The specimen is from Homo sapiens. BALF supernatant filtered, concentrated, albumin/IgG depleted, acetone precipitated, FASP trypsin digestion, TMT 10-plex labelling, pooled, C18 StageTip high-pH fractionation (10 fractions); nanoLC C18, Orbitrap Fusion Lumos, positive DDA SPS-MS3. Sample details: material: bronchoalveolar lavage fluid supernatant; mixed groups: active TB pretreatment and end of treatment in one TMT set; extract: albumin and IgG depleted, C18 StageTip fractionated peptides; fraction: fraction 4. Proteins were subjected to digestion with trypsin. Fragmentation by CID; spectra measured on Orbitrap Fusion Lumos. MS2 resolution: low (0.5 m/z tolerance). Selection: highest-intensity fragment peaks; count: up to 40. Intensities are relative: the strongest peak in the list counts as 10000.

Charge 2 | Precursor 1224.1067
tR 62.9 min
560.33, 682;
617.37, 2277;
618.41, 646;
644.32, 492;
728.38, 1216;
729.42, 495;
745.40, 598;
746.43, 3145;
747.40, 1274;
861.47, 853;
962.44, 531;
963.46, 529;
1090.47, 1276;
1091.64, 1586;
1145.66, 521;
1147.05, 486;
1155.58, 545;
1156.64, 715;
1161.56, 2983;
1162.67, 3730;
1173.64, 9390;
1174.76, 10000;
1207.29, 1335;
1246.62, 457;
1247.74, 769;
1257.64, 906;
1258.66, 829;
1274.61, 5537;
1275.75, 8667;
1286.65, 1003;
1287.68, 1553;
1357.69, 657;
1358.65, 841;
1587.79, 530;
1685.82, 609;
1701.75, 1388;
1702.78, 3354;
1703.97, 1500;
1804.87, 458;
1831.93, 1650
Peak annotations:
560.33 y(3)
617.37 y(4)
746.43 y(5)
861.47 y(6)
1173.64 y(9)
1286.65 y(10)
1357.69 y(11)
1702.78 y(14)
644.32 b(3)
745.40 b(4)
962.44 b(6)
1090.47 b(7)
1161.56 b(8)
1274.61 b(9)
1701.75 b(13)
1155.58 y(9)-H2O
1156.64 y(9)-NH3
1685.82 y(14)-NH3
1257.64 b(9)-NH3
1246.62 a(9)
728.38 b(4)-NH3 or y(5)-H2O
618.41 y(4) M+1
747.40 y(5) M+1
1258.66 b(9)-NH3 M+1
1703.97 y(14) M+1
Sequence: (+229.16)-WNNTGC(+57.02)QALPSQDEGPSK(+229.16), confident
PTMs: a TMT 6/10/11-plex tag on the N-terminus, carbamidomethylation on C6 and a TMT 6/10/11-plex tag on K18; Calculated mass: 2446.1953 Da; Share of listed intensity explained: 56%; From protein: Polymeric immunoglobulin receptor (PIGR, P01833); Location: 498-515; Protein's organism: Homo sapiens; Measured neutral mass: 2446.199 Da